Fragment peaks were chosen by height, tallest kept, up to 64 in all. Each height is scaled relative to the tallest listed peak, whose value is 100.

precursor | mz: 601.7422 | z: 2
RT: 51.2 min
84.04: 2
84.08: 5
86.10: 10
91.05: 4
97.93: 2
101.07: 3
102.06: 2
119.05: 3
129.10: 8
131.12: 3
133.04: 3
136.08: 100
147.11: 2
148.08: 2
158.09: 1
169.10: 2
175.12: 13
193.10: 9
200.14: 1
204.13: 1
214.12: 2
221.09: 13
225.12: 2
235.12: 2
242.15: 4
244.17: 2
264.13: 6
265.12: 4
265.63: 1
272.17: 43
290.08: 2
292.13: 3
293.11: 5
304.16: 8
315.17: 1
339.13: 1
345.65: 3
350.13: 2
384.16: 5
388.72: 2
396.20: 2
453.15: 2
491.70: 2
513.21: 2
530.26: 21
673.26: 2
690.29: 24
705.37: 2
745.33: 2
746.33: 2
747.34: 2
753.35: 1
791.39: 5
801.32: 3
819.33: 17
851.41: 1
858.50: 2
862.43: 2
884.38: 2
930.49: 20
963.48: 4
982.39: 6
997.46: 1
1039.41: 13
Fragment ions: 175.12 = y1 +R; 304.16 = y2 +E; 530.26 = y4 +PE; 265.63 = y4++; 690.29 = y5 +C(+57.02); 345.65 = y5++; 819.33 = y6 +E; 982.39 = y7 +Y; 491.70 = y7++; 1039.41 = y8 +G; 221.09 = b2 +YG; 384.16 = b3 +Y; 158.09 = y1-NH3; 673.26 = y5-NH3; 801.32 = y6-H2O; 193.10 = a2; 290.08 = internal EC(+57.02); 293.11 = internal YE; 350.13 = internal GYE; 453.15 = internal YEC(+57.02); 84.04 = imm. E-H2O; 102.06 = imm. E; 133.04 = imm. C(cam); 136.08 = imm. Y
Peptide: YGYEC(+57.02)PEER, probability 99%
PTMs: carbamidomethylation on C5
Chemical formula: C51H71N13O19S
Share of listed intensity explained: 61%
Bonds covered: 7 of 8
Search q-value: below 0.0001
Residues the ladder does not order: P6-E7

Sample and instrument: Taxonomy: Nematostella vectensis. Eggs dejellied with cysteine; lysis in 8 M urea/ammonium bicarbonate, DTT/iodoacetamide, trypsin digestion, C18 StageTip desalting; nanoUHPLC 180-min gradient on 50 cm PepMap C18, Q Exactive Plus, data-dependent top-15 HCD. The protease here was trypsin. Fragmentation by HCD.